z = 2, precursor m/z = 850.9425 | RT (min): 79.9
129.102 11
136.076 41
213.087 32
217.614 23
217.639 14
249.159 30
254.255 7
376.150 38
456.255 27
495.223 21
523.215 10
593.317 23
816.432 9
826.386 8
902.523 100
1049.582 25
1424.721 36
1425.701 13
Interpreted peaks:
* 456.255 = y(4)
* 593.317 = y(5)
* 902.523 = y(8)
* 1049.582 = y(9)
* 1424.721 = y(12)
* 249.159 = a(2)
* 213.087 = int PD
* 376.150 = int PDY
* 523.215 = int PDYF
* 136.076 = imm(Y)
Candidates:
1) YLPDYFPLVHPSPR (very likely)
Modified residues: none
Monoisotopic mass: 1699.8722 Da
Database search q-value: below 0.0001
Source protein: Uracil-DNA glycosylase family protein (IGS65_002125, A0AAX1K3S6)
Protein's organism: Streptococcus mutans

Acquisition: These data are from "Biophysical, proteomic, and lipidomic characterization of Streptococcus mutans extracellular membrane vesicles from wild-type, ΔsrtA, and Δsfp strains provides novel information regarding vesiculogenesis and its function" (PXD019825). Organism(s): Streptococcus mutans serotype C. The proteins underwent trypsin digestion. Measured on Q Exactive HF.